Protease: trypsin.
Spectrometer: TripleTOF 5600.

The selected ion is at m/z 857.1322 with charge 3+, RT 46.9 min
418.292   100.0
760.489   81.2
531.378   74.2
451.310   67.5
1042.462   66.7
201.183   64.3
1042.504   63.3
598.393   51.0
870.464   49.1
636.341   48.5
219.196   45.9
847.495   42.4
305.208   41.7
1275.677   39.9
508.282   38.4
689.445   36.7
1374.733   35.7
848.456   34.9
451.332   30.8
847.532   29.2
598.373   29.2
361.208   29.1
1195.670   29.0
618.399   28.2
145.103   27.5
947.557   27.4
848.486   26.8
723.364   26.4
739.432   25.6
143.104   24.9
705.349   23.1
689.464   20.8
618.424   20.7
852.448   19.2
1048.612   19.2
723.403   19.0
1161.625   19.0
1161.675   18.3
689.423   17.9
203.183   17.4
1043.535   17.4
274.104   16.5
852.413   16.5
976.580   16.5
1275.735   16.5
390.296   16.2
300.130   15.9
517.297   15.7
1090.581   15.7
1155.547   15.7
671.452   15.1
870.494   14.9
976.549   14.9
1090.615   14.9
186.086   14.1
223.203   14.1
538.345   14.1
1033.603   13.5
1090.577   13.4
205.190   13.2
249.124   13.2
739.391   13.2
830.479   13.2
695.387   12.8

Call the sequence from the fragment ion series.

The precursor at m/z 857.1322 with charge 3+ has a neutral mass of 2568.375 Da.

The y series is read from the C-terminus and starts from water plus a proton (19.018):
y1 451.310: +432.292 = K(+304.21)
y2 598.393: +147.083 = F
y4 848.486: +250.093 = perhaps S + Y (order unknown)
y5 947.557: +99.071 = V
y6 1048.612: +101.055 = T
y7 1195.670: +147.058 = F
Remainder from the last y ion to MH+: 1373.71 = a gap (residues unknown)

The b series goes from the N-terminus, and its starting value is a proton (1.007):
b1 418.292: +417.285 = L/I with the terminal +304.21
b2 531.378: +113.086 = L/I
b3 618.424: +87.046 = S
b4 689.445: +71.021 = A
b5 760.489: +71.044 = A
b6 847.532: +87.043 = S
b(n) 1033.603: +186.071 = perhaps W, or A + D, or E + G (order unknown)
b(n) 1090.615: +57.012 = G
b(n) 1275.677: +185.062 = perhaps A + N, or G + Q (order unknown)
b(n) 1374.733: +99.056 = V

From these steps alone: [iTRAQ8plex]-LLSAAS{186.071}G{185.062}VFTV{250.093}FK[iTRAQ8plex]. I and L are not distinguished.

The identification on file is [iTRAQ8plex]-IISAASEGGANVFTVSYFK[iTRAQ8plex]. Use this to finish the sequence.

EG accounts for the 186.071 gap (calc. 186.064).
AN accounts for the 185.062 gap (calc. 185.080).
SY accounts for the 250.093 gap (calc. 250.095).
The peptide's calculated mass is 2568.405 Da.

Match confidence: secure
Peak labels: 451.31 y1, 598.39 y2, 848.49 y4, 947.56 y5, 1048.61 y6, 1195.67 y7, 418.29 b1, 531.38 b2, 618.42 b3, 689.45 b4, 760.49 b5, 847.53 b6, 976.55 b7, 1033.60 b8, 1090.62 b9, 1161.63 b10, 1275.68 b11, 1374.73 b12, 830.48 y4-H2O, 671.45 b4-H2O, 390.30 a1, 186.09 internal GGA, 274.10 internal SEG, 300.13 internal GGAN